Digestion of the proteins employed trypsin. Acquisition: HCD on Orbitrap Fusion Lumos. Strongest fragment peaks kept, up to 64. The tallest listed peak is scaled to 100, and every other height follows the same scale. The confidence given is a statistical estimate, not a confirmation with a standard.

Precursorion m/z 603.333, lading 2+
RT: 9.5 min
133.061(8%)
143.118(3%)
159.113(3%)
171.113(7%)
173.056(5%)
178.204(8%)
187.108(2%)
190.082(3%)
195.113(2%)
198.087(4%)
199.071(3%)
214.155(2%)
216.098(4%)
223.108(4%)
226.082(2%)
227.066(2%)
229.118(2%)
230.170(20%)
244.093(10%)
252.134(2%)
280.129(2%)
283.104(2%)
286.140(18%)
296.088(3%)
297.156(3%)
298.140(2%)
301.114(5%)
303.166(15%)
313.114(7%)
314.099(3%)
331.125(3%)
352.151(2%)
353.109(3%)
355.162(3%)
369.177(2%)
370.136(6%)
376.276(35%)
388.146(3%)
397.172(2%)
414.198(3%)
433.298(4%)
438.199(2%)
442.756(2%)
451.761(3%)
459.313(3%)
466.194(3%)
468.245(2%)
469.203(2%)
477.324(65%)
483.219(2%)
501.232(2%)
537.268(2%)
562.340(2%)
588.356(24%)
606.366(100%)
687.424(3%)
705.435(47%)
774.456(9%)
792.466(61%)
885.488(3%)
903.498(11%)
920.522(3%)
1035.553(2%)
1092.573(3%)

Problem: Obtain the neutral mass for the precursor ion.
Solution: In daltons, 1204.651, from (m/z − 1.00728) × 2.

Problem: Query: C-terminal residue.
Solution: Lysine [K].

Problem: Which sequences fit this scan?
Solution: LGDQSVETK[TMT6plex] [0.99]

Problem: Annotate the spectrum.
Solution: 143.118 -> a2; 159.113 -> internal SV-CO; 171.113 -> b2; 173.056 -> internal GD; 187.108 -> internal SV; 198.087 -> internal QS-H2O; 216.098 -> internal QS; 229.118 -> internal VE; 230.170 -> tag ion; 244.093 -> internal DQ; 286.140 -> b3; 301.114 -> internal GDQ; 313.114 -> internal DQS-H2O; 331.125 -> internal DQS; 376.276 -> y1; 388.146 -> internal GDQS; 397.172 -> b4-NH3; 414.198 -> b4; 451.761 -> y6-H2O(2+); 459.313 -> y2-H2O; 477.324 -> y2; 483.219 -> b5-H2O; 501.232 -> b5; 588.356 -> y3-H2O; 606.366 -> y3; 687.424 -> y4-H2O; 705.435 -> y4; 774.456 -> y5-H2O; 792.466 -> y5; 903.498 -> y6-NH3; 920.522 -> y6; 1035.553 -> y7; 1092.573 -> y8

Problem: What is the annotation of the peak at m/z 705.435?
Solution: The peak at m/z 705.435 belongs to y4, i.e. the last 4 residues (VETK), charge 1+.